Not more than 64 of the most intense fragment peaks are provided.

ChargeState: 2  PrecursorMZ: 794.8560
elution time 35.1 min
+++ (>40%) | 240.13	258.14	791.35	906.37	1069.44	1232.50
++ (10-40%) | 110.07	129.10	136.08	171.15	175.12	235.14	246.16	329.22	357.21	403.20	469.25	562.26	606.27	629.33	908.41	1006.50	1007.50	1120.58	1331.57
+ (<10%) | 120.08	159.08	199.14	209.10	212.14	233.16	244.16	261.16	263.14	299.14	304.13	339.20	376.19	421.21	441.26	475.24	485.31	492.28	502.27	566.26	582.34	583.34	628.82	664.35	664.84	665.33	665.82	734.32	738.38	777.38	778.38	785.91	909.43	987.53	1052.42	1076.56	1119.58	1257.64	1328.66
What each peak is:
- 175.12: y(1) +R
- 246.16: y(2) +A
- 606.27: y(5) +MND
- 734.32: y(6) +Q
- 791.35: y(7) +G
- 906.37: y(8) +D
- 1069.44: y(9) +Y
- 1232.50: y(10) +Y
- 1331.57: y(11) +V
- 159.08: b(2) +GT
- 258.14: b(3) +V
- 357.21: b(4) +V
- 1052.42: y(9)-NH3
- 240.13: b(3)-H2O
- 339.20: b(4)-H2O
- 502.27: b(5)-H2O
- 665.33: b(6)-H2O
- 329.22: a(4)
- 171.15: internal VV-CO
- 199.14: internal VV
- 235.14: internal VY-CO
- 263.14: internal VY
- 136.08: immonium Y
Match: GTVVYYDGQMNDAR [very high]
Elemental formula: C67H101N19O24S
Calculated monoisotopic mass: 1587.6988 Da
Bonds covered: 10 of 13
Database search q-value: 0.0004
Observed mass: 1587.697 Da
Residues the ladder does not order: G1-T2, M10-D12

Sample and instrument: Digestion protease: trypsin. Instrument of acquisition: Q Exactive HF.